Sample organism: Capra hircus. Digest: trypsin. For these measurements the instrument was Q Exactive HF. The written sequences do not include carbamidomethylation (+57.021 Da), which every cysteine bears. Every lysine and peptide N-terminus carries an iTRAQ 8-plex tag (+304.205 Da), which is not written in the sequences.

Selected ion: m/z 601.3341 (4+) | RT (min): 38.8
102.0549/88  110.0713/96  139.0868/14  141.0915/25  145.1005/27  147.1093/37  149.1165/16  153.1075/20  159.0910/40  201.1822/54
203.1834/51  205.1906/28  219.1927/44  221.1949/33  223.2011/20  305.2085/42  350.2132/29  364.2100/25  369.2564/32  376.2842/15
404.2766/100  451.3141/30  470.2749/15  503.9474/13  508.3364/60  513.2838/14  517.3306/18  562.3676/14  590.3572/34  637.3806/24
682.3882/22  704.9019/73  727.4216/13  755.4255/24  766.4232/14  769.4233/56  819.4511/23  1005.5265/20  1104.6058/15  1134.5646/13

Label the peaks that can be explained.
451.31 [y(1) +K], 508.34 [y(2) +G], 637.38 [y(3) +E], 766.42 [y(4) +E], 404.28 [b(1) +V], 590.36 [b(2) +W], 727.42 [b(3) +H], 364.21 [b(3)++], 704.90 [b(9)++], 470.27 [b(9)+++], 769.42 [b(10)++ +E], 513.28 [b(10)+++], 376.28 [a(1)], 562.37 [a(2)], 369.26 [int(LVR)], 102.05 [Imm-E], 110.07 [Imm-H], 159.09 [Imm-W]

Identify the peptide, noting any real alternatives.
1. VWHLVRPTDEVEEGK: 99%

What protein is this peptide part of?
Uncharacterized protein (LOC108633277, A0A452EKQ2), residues 370 to 384 (other genes whose proteins hold it: 2).

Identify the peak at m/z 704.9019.
The annotation at m/z 704.9019 is b(9)++, which stands for the first 9 residues (VWHLVRPTD), charge 2+.

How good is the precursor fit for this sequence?
Error in ppm: -5.9 (calculated m/z 601.3377).